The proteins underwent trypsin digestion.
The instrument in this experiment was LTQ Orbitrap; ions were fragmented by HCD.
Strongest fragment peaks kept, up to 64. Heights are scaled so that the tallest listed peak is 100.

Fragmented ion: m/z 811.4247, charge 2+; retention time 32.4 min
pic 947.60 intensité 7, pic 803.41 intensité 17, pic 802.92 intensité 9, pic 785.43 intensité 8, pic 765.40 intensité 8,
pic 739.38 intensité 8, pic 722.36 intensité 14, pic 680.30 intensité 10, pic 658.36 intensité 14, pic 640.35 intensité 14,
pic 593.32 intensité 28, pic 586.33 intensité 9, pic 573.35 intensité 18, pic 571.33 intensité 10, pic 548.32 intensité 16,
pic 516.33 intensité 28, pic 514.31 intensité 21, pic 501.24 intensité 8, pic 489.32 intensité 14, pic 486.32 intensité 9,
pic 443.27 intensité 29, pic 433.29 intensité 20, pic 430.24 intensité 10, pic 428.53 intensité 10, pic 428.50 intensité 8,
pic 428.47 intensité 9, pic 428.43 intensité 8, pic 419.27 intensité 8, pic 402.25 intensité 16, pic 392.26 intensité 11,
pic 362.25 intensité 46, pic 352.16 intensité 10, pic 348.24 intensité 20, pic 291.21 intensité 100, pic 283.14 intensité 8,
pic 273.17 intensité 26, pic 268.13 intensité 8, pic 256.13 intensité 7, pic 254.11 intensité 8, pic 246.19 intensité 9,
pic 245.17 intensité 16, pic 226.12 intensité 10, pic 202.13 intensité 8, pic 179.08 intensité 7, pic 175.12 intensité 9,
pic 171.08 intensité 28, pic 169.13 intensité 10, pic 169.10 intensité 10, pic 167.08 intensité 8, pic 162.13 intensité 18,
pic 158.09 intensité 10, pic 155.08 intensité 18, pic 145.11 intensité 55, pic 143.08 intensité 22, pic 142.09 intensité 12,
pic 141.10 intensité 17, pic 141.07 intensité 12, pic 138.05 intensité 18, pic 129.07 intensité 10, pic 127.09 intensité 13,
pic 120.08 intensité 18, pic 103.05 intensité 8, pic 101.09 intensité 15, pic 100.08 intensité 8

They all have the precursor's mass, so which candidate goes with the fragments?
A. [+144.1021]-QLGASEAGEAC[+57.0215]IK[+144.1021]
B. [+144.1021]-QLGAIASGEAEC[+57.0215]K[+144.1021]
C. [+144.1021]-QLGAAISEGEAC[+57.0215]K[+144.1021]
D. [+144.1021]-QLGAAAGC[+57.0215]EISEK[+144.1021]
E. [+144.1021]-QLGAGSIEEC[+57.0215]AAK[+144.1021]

Chosen: E ([+144.1021]-QLGAGSIEEC[+57.0215]AAK[+144.1021]).

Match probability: 99%
Fragment ions: y_1 at 291.21, intact tag at 145.11, y_2 at 362.25, b_3 at 443.27, y_4 at 593.32, b_1 at 273.17, b_4 at 514.31, y_3 at 433.29, a_1 at 245.17, b_6 at 658.36, y_5 at 722.36, b_6-H2O at 640.35, b_5 at 571.33, precursor-NH3++ at 802.92, a_4 at 486.32